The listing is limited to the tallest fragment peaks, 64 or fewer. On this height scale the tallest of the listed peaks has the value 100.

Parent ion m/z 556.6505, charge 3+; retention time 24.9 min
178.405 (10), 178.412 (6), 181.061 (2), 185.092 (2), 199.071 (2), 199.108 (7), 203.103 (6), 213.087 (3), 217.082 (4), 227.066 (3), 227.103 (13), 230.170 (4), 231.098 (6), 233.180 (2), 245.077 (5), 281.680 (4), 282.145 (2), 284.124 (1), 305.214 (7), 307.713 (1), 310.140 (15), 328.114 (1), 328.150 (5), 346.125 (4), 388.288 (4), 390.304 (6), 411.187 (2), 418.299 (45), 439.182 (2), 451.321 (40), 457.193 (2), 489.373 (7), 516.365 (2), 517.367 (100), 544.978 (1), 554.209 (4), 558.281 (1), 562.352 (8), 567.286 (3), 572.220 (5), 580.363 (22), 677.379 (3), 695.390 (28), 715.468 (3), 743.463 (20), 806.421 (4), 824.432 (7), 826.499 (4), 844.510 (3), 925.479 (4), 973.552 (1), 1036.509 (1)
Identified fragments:
- 451.321: y1+ +K[TMTpro]
- 580.363: y2+ +E
- 695.390: y3+ +D
- 824.432: y4+ +E
- 925.479: y5+ +T
- 418.299: b1+ +[TMTpro]-L
- 517.367: b2+ +V
- 743.463: b4+ +PE
- 844.510: b5+ +T
- 973.552: b6+ +E
- 562.352: y2-H2O+
- 281.680: y2-H2O++
- 677.379: y3-H2O+
- 806.421: y4-H2O+
- 1036.509: y6-H2O+
- 567.286: y7-H2O++
- 826.499: b5-H2O+
- 390.304: a1+
- 489.373: a2+
- 715.468: a4+
- 199.108: internal-PE-CO
- 203.103: internal-ET-CO
- 213.087: internal-ET-H2O
- 217.082: internal-ED-CO
- 227.066: internal-ED-H2O
- 227.103: internal-PE
- 231.098: internal-ET
- 245.077: internal-ED
- 310.140: internal-PET-H2O
- 328.114: internal-TED-H2O
- 328.150: internal-PET
- 346.125: internal-TED
- 457.193: internal-PETE
- 572.220: internal-PETED
- 305.214: intact tag
Interpretation: [TMTpro]-LVPETEDEK[TMTpro]
Reliability: confident
Competing matches: n/a
PTMs: a TMTpro tag on the N-terminus and a TMTpro tag on K9; Elemental formula: C61[13C]14H124N12[15N]4O25; Monoisotopic mass: 1666.9275 Da; Matched intensity: 89%; Cleavages seen: 7 of 8; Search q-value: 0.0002; Source protein: Cytosolic acyl coenzyme A thioester hydrolase (ACOT7, O00154); Species: Homo sapiens; Order not fixed by the main ion series: P3-E4

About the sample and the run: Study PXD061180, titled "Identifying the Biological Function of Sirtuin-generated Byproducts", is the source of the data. Organism(s): Homo sapiens. The sample: strain: HCT116; material: cell lysate; extract: soluble fraction after 48-58 °C heat gradient; multiplexed treatments: water control, O-acetyl-ADP-ribose, ADP-ribose, nicotinamide, NAD, AMP (1 mM each). Protease: trypsin. Measured on Orbitrap Fusion Lumos (HCD).